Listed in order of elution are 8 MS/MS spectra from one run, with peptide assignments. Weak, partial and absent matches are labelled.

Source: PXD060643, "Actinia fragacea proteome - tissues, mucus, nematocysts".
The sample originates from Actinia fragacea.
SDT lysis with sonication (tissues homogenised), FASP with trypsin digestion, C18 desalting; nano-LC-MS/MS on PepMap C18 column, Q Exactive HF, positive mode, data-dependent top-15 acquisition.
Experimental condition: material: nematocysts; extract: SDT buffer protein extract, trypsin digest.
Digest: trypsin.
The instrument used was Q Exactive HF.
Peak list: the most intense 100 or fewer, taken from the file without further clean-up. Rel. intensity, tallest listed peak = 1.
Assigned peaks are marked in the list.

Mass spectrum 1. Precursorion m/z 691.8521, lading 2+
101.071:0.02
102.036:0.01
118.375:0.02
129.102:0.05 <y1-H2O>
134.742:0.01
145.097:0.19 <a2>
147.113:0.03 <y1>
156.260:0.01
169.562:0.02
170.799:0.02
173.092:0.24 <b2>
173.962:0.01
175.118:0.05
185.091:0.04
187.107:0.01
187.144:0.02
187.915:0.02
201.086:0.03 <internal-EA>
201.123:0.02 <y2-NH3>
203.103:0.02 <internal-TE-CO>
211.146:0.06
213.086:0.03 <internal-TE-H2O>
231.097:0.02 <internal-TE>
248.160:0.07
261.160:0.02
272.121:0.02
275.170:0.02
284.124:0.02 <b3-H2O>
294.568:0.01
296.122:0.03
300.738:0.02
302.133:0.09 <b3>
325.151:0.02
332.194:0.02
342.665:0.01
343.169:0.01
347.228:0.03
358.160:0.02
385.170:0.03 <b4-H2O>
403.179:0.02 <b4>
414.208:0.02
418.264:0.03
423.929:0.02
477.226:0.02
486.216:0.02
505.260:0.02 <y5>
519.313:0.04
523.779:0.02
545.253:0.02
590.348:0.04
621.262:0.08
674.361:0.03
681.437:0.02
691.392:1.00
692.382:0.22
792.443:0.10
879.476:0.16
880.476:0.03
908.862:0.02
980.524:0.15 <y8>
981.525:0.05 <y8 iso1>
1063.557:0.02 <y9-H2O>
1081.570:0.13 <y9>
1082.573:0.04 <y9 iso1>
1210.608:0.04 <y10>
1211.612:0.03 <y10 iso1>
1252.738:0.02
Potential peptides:
1. ATETYRRASEAK	tentative

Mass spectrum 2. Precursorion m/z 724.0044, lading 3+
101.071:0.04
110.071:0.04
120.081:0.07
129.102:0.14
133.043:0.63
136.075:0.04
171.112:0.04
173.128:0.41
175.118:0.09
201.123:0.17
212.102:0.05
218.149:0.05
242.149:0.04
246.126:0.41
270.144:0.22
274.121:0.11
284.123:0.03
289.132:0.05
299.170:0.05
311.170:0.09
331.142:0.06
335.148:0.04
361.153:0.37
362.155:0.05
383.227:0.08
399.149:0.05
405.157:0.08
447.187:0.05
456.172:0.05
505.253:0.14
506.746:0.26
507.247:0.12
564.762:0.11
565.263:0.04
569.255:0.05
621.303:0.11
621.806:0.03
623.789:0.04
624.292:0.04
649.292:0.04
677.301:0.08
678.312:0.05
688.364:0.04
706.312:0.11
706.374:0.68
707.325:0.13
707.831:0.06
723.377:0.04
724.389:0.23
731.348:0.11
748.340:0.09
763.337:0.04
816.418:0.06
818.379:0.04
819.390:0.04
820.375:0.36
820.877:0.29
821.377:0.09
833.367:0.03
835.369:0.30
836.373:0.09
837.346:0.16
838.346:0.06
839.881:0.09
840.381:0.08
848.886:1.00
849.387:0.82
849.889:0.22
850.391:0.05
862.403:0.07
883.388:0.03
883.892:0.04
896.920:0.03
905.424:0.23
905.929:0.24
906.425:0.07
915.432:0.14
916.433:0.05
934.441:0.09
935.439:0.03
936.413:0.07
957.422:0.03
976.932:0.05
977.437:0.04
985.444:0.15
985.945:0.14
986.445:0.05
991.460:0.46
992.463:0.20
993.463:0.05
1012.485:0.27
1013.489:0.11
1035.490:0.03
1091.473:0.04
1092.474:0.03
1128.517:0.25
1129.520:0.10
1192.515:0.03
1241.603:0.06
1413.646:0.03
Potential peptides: no confident match

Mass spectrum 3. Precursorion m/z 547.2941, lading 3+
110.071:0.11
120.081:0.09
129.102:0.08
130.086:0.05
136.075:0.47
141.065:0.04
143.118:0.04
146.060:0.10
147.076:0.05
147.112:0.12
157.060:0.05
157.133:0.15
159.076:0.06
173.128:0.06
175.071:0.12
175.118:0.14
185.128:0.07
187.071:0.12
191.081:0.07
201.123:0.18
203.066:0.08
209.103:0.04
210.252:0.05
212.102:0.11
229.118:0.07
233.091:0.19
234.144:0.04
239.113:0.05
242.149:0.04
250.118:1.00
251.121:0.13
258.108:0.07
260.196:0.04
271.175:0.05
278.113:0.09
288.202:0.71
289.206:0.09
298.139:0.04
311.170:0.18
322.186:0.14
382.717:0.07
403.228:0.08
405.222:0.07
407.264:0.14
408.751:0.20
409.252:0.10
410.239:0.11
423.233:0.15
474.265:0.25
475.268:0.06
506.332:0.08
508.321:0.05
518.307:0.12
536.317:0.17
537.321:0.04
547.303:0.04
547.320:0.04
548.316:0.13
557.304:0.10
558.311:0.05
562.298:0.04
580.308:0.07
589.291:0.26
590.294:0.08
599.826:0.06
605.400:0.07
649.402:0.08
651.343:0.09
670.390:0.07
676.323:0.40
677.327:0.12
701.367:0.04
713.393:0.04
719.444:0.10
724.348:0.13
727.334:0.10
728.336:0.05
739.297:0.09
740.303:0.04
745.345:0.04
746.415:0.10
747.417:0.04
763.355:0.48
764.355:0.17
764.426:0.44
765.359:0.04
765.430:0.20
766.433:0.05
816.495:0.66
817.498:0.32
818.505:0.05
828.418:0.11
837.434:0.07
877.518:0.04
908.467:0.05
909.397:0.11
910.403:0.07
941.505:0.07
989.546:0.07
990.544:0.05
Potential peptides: no peptide assigned

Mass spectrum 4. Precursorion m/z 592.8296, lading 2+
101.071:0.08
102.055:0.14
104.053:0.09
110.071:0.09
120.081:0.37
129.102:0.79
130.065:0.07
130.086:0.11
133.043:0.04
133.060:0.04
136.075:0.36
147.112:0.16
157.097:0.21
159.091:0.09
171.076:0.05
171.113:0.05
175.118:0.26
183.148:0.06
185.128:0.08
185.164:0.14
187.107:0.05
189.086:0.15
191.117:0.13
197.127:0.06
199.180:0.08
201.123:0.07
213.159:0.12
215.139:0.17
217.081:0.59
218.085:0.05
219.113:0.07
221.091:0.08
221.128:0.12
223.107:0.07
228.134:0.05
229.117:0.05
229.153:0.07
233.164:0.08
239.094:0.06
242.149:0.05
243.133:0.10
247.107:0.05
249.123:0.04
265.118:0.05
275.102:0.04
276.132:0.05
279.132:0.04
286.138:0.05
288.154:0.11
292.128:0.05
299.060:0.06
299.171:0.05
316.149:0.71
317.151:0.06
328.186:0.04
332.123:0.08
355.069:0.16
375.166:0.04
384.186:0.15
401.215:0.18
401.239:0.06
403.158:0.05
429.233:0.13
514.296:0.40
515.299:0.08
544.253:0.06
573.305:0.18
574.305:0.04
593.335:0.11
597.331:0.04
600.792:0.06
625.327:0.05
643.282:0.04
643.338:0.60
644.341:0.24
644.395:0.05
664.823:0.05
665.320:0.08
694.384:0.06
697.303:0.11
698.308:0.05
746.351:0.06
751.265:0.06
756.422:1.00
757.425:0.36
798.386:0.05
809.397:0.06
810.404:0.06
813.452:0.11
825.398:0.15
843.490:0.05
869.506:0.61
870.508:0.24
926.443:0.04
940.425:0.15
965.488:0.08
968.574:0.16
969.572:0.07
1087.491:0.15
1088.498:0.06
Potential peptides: unknown

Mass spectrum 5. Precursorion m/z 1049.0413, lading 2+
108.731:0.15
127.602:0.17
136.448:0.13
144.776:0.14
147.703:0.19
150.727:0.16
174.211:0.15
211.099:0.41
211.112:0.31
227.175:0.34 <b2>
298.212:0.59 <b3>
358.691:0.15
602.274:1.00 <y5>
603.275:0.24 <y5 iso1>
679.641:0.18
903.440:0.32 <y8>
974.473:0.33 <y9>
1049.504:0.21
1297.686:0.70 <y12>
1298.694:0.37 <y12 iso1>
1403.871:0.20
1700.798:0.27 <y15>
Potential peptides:
1. ILAVENC[Carbamidomethyl]PLIASTLPNEDK	fairly confident
Modifications: carbamidomethylation on C7
Formula: C91H153N23O31S
Order taken from the database: E5-C7, P8-I10, S12-L14, P15-K19

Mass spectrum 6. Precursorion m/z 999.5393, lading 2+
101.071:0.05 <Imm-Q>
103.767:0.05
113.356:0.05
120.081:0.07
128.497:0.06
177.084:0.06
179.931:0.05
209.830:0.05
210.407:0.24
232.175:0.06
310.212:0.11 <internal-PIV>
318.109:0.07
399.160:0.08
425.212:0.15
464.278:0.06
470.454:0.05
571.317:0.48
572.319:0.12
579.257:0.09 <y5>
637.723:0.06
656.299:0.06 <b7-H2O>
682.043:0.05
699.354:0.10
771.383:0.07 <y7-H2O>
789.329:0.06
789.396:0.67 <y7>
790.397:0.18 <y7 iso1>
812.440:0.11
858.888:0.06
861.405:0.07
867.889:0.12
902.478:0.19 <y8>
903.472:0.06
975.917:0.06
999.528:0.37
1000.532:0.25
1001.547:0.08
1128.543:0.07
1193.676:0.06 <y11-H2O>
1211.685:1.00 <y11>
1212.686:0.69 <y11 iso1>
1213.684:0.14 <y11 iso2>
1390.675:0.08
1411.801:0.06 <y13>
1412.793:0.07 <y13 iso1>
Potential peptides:
1. ASVSNQSIPIVLPLSTEDK	fairly confident
Modifications: none
Formula: C87H148N22O31
Order taken from the database: A1-Q6, S7-I8, P9-V11, P13-L14, S15-K19

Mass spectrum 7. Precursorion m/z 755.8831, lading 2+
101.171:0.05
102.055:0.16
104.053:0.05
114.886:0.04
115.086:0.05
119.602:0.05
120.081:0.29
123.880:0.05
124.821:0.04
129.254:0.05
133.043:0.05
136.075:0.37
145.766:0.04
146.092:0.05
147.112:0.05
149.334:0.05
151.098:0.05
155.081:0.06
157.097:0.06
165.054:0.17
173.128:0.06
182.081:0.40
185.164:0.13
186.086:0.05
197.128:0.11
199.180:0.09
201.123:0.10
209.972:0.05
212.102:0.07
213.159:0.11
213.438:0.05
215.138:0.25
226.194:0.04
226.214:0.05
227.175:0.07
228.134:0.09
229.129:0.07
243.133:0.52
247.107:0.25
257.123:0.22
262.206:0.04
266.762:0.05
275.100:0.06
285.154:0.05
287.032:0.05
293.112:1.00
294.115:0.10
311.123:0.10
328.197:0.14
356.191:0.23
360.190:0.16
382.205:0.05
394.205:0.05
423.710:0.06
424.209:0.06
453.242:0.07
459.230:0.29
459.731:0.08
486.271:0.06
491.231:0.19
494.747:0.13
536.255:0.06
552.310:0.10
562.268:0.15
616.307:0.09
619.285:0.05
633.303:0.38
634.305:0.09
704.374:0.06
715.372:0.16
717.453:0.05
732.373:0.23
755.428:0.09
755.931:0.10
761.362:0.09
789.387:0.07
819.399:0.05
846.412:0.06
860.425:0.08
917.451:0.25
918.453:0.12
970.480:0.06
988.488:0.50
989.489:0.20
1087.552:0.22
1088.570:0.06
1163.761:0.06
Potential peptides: no peptide assigned

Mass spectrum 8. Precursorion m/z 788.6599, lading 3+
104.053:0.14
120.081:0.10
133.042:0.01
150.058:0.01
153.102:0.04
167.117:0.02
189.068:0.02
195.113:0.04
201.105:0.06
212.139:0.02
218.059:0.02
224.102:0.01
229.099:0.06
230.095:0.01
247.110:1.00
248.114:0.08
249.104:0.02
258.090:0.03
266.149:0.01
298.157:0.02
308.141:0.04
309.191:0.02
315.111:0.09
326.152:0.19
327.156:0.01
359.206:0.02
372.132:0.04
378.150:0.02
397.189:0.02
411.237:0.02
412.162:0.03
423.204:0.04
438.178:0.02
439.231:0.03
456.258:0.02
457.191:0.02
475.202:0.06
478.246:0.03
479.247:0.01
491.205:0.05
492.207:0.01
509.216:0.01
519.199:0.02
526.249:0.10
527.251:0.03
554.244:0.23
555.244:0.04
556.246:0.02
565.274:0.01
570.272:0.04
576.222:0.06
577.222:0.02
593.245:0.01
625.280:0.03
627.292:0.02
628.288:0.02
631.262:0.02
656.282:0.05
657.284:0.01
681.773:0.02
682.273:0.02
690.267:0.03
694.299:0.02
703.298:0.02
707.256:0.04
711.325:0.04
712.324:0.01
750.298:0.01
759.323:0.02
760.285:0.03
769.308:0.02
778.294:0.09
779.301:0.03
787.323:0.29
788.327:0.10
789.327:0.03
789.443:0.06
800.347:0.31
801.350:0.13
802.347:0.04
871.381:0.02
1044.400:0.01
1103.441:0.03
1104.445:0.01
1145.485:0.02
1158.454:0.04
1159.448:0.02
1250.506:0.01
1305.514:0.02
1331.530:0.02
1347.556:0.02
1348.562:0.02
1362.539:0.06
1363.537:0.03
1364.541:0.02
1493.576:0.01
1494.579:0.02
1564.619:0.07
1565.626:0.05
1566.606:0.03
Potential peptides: unassigned